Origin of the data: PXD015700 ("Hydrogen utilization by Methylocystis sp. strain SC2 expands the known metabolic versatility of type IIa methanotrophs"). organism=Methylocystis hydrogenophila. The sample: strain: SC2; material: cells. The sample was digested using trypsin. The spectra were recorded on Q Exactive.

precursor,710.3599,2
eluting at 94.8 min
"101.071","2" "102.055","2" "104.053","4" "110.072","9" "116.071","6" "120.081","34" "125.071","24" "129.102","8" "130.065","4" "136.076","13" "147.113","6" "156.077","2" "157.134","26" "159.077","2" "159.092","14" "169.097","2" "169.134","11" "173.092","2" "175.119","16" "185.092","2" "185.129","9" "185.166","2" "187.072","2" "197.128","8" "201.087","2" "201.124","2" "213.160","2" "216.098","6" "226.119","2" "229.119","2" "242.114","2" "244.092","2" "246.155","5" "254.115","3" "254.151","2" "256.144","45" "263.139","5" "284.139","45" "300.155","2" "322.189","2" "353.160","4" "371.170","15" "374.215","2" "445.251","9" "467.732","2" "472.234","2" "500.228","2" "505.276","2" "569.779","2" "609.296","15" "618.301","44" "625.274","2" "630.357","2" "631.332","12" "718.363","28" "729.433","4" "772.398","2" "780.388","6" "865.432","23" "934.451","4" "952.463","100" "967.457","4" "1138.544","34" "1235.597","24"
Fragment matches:
952.463 → y8+
284.139 → internal PW
256.144 → internal PW-CO
618.301 → y10++
120.081 → imm F
1138.544 → y9+
718.363 → y6+
157.134 → a2+
1235.597 → y10+
865.432 → y7+
175.119 → y1+
371.170 → internal PWS
609.296 → y10-H2O++
159.092 → imm W
631.332 → y5+
445.251 → y4+
185.129 → b2+
246.155 → y2+
353.160 → internal PWS-H2O
934.451 → y8-H2O+
101.071 → imm Q
467.732 → y8-H2O++
374.215 → y3+
569.779 → y9++
ID: AIPWSFSWAQAR
Estimated confidence: high, 99%
Modifications: none | Precursor error: -3.0 ppm | Bonds covered: 10 of 11 | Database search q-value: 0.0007 | Measured neutral mass: 1418.705 Da